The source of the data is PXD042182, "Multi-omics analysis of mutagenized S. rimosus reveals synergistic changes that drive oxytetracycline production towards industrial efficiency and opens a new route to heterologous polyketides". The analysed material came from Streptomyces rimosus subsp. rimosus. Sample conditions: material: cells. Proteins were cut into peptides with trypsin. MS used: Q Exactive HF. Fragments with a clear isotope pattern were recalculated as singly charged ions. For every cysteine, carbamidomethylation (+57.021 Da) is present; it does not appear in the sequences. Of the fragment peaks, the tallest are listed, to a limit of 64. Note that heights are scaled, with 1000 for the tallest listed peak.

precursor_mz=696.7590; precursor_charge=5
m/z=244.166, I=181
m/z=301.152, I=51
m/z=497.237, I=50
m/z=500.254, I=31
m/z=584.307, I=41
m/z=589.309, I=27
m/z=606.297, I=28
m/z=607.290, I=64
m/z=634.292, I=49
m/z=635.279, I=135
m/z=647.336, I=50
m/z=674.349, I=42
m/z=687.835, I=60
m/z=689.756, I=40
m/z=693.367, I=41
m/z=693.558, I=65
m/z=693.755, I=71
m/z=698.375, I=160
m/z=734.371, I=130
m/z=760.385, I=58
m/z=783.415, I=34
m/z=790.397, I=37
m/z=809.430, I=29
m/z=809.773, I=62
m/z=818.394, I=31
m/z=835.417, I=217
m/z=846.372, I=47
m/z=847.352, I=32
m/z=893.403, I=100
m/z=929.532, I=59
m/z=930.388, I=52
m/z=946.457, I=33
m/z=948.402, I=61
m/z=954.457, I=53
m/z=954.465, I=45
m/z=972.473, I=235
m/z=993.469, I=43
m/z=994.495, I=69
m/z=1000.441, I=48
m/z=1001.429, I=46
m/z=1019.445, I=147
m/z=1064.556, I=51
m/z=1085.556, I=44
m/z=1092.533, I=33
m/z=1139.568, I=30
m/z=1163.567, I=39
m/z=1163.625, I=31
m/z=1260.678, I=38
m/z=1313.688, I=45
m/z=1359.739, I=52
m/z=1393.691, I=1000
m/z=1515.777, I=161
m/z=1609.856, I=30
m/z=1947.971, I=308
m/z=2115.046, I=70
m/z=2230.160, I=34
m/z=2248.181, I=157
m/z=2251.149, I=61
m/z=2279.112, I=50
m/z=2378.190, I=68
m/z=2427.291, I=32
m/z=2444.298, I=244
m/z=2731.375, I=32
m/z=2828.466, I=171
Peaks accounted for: 244.166 is y(2) +PK, 647.336 is y(7), 734.371 is y(8) +S, 835.417 is y(9) +T, 972.473 is y(10) +H, 1085.556 is y(11) +I, 674.349 is y(13) 2+ +YV, 1515.777 is y(15) +PA, 2248.181 is y(22), 2444.298 is y(24) +PV, 2828.466 is y(28), 818.394 is y(9)-NH3, 954.465 is y(10)-H2O, 584.307 is y(12)-NH3 2+, 2230.160 is y(22)-H2O, 2427.291 is y(24)-NH3, 1609.856 is y(32)-H2O 2+, 497.237 is b(5)-H2O, 634.292 is b(6)-H2O, 635.279 is b(6)-NH3, 846.372 is b(8)-H2O, 847.352 is b(8)-NH3, 948.402 is b(9)-NH3, 1019.445 is b(10)-NH3, 1947.971 is b(19)-NH3, 2279.112 is b(22)-NH3, 1139.568 is b(22)-H2O 2+, 2378.190 is b(23)-NH3
Rank 1: QDLSAHPDTAPVTGLRPAHPAYVIHTSGSTGTPK
How sure: probable, 90%
Chemical formula: C152H239N45O49 | Monoisotopic mass: 3478.7593 Da | Taxon: Streptomyces rimosus | Order not fixed by the main ion series: Q1-H6, P7-A10, P11-V12, T13-H19, P20-A21, Y22-V23, G28-T32, P33-K34